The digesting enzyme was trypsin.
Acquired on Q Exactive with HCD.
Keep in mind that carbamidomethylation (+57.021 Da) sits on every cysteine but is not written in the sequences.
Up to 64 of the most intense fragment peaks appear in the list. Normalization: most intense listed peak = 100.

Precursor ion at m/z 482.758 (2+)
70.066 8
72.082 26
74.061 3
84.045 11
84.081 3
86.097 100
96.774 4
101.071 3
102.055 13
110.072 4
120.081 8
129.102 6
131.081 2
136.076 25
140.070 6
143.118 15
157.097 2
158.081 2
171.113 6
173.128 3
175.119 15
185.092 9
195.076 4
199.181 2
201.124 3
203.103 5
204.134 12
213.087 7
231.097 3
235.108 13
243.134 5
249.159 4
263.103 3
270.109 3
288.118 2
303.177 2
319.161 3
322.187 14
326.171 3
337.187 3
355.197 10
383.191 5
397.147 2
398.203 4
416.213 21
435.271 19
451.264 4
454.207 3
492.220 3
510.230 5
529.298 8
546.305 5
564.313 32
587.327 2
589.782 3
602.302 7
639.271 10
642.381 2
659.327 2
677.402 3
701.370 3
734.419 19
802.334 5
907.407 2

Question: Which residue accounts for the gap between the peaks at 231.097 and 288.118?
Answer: The step is 57.021; glycine (G) has residue mass 57.021 and matches it.

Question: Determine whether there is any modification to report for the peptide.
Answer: No.

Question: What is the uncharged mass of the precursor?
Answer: First m/z − 1.00728, then × 2: 963.501 Da.

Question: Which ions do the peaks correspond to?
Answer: 175.119 y(1)+, 322.187 y(2)+, 435.271 y(3)+, 564.313 y(4)+, 677.402 y(5)+, 734.419 y(6)+, 231.097 b(2)+, 288.118 b(3)+, 546.305 y(4)-H2O+, 213.087 b(2)-H2O+, 270.109 b(3)-H2O+, 383.191 b(4)-H2O+, 102.055 a(1)+, 203.103 a(2)+, 143.118 internal GL-CO, 171.113 internal GL, 243.134 internal LE, 74.061 immonium T, 84.045 immonium E-H2O, 86.097 immonium L/I, 120.081 immonium F

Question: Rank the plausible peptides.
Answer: ETGLELFR
Chance of being right: 0.99
Close rivals: none found

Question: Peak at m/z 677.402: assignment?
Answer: m/z 677.402 = y(5)+; the last 5 residues (LELFR), charge 1+.

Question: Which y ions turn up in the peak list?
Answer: y1, y2, y3, y4, y5 and y6.

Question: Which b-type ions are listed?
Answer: b2 and b3.